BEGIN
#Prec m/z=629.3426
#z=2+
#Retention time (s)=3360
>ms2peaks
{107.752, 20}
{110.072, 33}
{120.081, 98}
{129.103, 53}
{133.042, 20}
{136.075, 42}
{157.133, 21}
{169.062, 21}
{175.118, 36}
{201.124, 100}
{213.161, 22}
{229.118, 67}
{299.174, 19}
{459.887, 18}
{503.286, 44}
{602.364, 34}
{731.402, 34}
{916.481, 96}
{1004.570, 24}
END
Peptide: DLIGQEVTIGGR - 0.99
Modifications: none; Theoretical neutral mass: 1256.6725 Da; Mass error: -1.4 ppm; Share of listed intensity explained: 51%; Backbone bonds with an ion: 6 of 11; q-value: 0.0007; Protein: Importin N-terminal domain-containing protein (ASPBRDRAFT_37109, A0A1L9V1T6); Position in protein: 633-644; Measured neutral mass: 1256.671 Da
Annotated peaks: 175.118 [y1], 201.124 [a2], 229.118 [b2], 503.286 [y5], 602.364 [y6], 731.402 [y7], 916.481 [y9]

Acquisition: Material from Aspergillus brasiliensis CBS 101740 was analysed. Experimental condition: strain: CBS 101740; material: conidia; treatment: untreated control; dose: 0 J/cm2. The protease used was trypsin. Acquisition instrument: Q Exactive HF.